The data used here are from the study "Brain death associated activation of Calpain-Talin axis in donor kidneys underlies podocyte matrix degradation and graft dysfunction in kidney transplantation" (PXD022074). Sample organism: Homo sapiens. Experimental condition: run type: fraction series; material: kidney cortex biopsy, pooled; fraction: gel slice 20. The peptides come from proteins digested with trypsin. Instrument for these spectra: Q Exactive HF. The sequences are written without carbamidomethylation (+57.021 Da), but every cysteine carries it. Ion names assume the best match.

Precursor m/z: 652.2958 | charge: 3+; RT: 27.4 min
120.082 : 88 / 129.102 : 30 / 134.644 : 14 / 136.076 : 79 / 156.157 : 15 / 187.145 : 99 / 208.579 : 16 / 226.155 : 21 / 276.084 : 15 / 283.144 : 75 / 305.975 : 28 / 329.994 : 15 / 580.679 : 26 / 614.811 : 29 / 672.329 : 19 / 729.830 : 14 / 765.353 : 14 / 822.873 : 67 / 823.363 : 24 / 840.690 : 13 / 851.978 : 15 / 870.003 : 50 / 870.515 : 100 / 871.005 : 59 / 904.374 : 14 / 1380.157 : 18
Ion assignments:
- 614.81: y9(2+)
- 672.33: y10(2+)
- 729.83: y11(2+)
- 765.35: y12(2+)
- 822.87: y13(2+)
- 129.10: y1-H2O
- 283.14: a2
- 120.08: immonium F
- 136.08: immonium Y
Match: FYDADDYHPEENRRK (fairly high, 90%)
Modifications: none; Molecular formula: C85H119N25O29; Monoisotopic mass: 1953.8606 Da; Matched intensity: 43%; Protein's organism: Homo sapiens; Residues whose order the peaks leave open: F1-Y2, Y7-K15